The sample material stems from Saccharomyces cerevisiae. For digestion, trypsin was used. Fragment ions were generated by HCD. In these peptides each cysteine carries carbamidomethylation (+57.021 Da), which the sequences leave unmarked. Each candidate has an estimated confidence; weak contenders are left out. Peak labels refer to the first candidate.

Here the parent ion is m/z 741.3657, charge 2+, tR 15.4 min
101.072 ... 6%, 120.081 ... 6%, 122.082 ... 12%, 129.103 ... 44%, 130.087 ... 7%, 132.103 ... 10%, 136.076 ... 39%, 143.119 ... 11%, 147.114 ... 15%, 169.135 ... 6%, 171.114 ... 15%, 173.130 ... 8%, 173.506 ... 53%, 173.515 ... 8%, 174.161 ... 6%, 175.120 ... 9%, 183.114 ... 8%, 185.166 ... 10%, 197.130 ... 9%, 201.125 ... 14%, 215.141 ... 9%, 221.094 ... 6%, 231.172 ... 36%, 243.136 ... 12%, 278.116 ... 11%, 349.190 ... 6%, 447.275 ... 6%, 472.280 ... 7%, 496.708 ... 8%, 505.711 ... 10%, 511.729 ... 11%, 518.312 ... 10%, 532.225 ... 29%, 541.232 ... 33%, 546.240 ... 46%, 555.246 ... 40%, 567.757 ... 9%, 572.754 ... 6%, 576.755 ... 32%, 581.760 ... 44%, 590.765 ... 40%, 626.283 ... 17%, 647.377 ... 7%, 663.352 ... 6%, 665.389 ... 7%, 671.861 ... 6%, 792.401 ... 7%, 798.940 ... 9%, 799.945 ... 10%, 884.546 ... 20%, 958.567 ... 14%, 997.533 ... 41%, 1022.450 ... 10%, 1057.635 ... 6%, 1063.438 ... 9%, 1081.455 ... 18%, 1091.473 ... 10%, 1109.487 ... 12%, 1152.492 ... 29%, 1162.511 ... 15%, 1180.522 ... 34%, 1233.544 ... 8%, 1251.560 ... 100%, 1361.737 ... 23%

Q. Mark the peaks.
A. 132.103 (y1); 231.172 (y2); 197.130 (b2); 663.352 (b6); 792.401 (b7); 1022.450 (b9); 511.729 (b9^2); 1109.487 (b10); 555.246 (b10^2); 1180.522 (b11); 590.765 (b11^2); 1251.560 (b12); 626.283 (b12^2); 1091.473 (b10-18); 546.240 (b10-18^2); 1162.511 (b11-18); 581.760 (b11-18^2); 1233.544 (b12-18); 169.135 (a2); 143.119 (int AV-28); 171.114 (int AV); 173.130 (int TV-28); 183.114 (int TV-18); 201.125 (int TV)

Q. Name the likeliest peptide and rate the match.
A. VPTVEHEDDSAAVI, probability 0.99

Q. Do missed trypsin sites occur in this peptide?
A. No.

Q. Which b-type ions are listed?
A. b2, b6, b7, b9, b10, b11 and b12.

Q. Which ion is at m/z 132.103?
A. Assignment for m/z 132.103: y1, i.e. the last residue (I), charge 1+.